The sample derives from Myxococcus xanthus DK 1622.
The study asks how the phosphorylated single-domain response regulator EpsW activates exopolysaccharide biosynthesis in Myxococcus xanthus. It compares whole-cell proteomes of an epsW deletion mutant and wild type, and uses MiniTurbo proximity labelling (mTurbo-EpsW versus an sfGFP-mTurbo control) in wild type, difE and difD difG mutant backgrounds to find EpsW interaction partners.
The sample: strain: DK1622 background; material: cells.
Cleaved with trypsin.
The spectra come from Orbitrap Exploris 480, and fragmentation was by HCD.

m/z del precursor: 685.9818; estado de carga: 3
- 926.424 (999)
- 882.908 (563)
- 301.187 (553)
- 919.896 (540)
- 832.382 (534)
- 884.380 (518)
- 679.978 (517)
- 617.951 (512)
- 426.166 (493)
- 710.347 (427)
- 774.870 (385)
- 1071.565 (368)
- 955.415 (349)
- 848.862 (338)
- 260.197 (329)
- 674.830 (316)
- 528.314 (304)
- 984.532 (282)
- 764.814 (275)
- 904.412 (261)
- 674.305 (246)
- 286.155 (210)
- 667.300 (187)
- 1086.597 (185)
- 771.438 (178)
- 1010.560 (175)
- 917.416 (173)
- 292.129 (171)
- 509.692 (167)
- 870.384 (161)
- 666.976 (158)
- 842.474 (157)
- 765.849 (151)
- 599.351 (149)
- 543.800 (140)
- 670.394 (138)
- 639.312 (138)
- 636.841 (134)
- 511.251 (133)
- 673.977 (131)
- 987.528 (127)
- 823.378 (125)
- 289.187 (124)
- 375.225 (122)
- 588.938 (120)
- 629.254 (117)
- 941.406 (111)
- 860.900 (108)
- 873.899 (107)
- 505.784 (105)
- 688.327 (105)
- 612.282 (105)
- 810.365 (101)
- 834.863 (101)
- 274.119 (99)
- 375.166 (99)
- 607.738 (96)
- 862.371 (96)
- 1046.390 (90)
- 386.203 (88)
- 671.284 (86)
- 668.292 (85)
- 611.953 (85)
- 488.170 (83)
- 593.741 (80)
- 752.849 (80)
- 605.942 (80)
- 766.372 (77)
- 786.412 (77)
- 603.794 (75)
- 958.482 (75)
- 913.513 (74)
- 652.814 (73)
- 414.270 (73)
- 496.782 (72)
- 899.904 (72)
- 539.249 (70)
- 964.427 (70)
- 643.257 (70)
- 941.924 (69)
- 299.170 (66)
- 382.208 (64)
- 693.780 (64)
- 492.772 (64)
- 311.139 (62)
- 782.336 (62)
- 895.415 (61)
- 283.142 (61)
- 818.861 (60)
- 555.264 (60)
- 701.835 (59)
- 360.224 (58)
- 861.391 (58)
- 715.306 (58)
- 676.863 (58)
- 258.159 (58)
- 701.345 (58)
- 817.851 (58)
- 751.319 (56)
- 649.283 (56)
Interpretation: unknown
Measured neutral mass: 2054.924 Da